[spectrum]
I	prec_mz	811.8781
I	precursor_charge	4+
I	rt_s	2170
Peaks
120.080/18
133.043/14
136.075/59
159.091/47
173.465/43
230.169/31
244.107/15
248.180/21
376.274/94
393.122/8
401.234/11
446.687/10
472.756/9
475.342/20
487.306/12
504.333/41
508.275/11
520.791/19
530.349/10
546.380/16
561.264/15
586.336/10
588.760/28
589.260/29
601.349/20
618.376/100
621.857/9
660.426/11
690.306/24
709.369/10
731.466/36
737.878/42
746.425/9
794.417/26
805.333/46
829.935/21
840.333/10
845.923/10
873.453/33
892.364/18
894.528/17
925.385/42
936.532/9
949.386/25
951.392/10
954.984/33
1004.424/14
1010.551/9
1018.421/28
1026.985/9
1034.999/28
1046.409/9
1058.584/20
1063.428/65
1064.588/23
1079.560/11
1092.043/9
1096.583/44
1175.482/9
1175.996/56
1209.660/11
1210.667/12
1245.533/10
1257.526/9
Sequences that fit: no confident match
Measured neutral mass: 3243.483 Da

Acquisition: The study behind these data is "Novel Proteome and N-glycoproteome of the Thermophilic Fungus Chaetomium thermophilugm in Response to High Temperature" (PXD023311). Sample: Thermochaetoides thermophila. Recorded for this sample: strain: CGMCC 3.17990; material: mycelium; medium: CCM medium; time: 3 days growth; temperature: 30, 50 and 55 °C mixed in one TMT set; fraction: 11. Proteins were subjected to digestion with trypsin. Instrument and fragmentation method: Q Exactive Plus, HCD.